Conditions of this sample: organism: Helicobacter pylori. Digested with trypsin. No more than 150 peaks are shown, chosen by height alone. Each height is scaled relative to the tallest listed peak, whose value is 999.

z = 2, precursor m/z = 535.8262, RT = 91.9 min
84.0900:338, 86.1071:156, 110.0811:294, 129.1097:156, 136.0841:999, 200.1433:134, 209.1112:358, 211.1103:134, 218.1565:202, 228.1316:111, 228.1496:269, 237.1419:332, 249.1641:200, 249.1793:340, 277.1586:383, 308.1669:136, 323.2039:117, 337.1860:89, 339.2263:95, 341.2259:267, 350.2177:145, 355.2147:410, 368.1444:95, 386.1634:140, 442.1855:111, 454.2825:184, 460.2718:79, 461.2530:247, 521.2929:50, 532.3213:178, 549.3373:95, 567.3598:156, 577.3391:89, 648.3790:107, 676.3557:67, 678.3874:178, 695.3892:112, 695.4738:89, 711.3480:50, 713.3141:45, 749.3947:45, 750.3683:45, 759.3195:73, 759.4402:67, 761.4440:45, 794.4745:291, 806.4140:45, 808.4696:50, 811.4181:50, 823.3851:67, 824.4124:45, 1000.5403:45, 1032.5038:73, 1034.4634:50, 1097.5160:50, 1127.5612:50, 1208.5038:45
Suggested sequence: YLVQLVHAK 98%
Modifications: none
Elemental formula: C51H83N13O12
Calculated mass: 1069.6284 Da
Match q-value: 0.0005
Protein match: Uroporphyrinogen decarboxylase (hemE, O25325)
Taxon: Helicobacter pylori
Neutral mass: 1069.638 Da
Fragment annotation: 200.1433 = y2-H2O | 218.1565 = y2 | 249.1641 = a2 | 277.1586 = b2 | 355.2147 = y3 | 454.2825 = y4 | 567.3598 = y5 | 678.3874 = y6-NH3 | 794.4745 = y7